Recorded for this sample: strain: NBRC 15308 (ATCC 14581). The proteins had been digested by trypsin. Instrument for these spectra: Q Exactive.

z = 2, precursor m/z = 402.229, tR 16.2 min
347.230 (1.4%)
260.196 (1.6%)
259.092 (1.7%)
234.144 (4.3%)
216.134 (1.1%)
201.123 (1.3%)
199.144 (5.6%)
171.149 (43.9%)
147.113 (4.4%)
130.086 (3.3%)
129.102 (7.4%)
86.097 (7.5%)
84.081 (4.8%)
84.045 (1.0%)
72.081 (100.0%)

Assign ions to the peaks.
y1 (147.113), y2 (234.144), y3 (347.230), b2 (199.144), y1-18 (129.102), y1-17 (130.086), y2-18 (216.134), a2 (171.149), internal IS (201.123), internal EE (259.092), imm V (72.081), imm E-18 (84.045), imm K-17 (84.081), imm L/I (86.097)

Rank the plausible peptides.
1. VVEEISK | 0.98

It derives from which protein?
Periplasmic binding family protein (BG04_5945, A0A0B6AHP9), residues 226 to 232 (shared; other genes: 1).

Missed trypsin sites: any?
No, none.

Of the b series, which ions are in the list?
b2.